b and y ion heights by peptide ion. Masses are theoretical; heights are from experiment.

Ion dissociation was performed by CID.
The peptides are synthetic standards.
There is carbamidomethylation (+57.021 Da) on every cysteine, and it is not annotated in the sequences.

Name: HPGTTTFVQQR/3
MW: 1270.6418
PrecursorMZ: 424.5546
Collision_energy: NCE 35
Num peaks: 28
152.092 1 y2++
175.119 5 y1
197.098 1 b4++
216.122 6 y3++
235.119 2 b2
247.622 2 b5++
265.656 42 y4++
292.140 1 b3
298.145 6 b6++
303.178 22 y2
339.190 78 y5++
371.680 35 b7++
389.714 6 y6++
393.188 1 b4
431.236 100 y3
440.238 1 y7++
485.243 23 b9++
494.236 6 b5
519.272 1 y9++
530.305 62 y4
549.272 5 b10++
567.799 2 y10++
595.283 47 b6
677.373 23 y5
742.352 60 b7
778.421 1 y6
841.420 5 b8
969.479 1 b9

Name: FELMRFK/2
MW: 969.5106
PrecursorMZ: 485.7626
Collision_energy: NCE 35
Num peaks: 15
147.113 1 y1
277.118 41 b2
291.165 1 y4++
294.181 3 y2
339.176 1 b5++
347.707 20 y5++
390.202 7 b3
412.228 10 y6++
450.282 10 y3
521.243 1 b4
581.323 30 y4
677.344 10 b5
694.407 100 y5
823.449 7 y6
824.412 9 b6

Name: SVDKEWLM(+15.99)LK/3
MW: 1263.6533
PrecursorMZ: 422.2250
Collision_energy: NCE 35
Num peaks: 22
147.113 3 y1
187.108 100 b2
204.120 1 y3++
260.197 6 y2
260.662 6 y4++
280.140 4 b5++
302.135 2 b3
353.701 6 y5++
373.179 19 b6++
407.232 55 y3
429.721 1 b7++
430.230 2 b4
482.270 21 y7++
503.239 5 b8++
520.316 29 y4
559.272 15 b5
589.318 44 y9++
706.396 10 y5
745.352 7 b6
835.438 10 y6
858.436 1 b7
1005.471 1 b8

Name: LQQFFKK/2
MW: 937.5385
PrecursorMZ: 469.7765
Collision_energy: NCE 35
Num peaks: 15
147.113 6 y1
242.150 34 b2
275.208 7 y2
285.176 1 y4++
349.205 1 y5++
370.208 10 b3
396.724 2 b6++
413.235 17 y6++
422.276 11 y3
517.277 7 b4
569.345 27 y4
664.345 13 b5
697.403 100 y5
792.440 6 b6
825.462 7 y6

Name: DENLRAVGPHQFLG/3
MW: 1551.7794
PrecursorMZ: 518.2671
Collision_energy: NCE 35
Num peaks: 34
189.123 2 y2
245.077 3 b2
301.158 1 y5++
314.656 1 b5++
336.192 1 y3
349.685 1 y6++
350.175 2 b6++
359.120 1 b3
378.195 2 y7++
399.709 6 b7++
428.220 6 b8++
463.248 2 y9++
464.250 2 y4
472.204 4 b4
476.746 1 b9++
541.299 3 y10++
545.275 1 b10++
597.841 2 y11++
601.309 1 y5
609.305 4 b11++
628.305 2 b5
654.862 10 y12++
682.839 100 b12++
698.362 3 y6
699.342 3 b6
719.383 1 y13++
739.381 55 b13++
755.383 6 y7
798.410 1 b7
854.452 1 y8
855.432 1 b8
925.489 1 y9
952.485 1 b9
1089.544 1 b10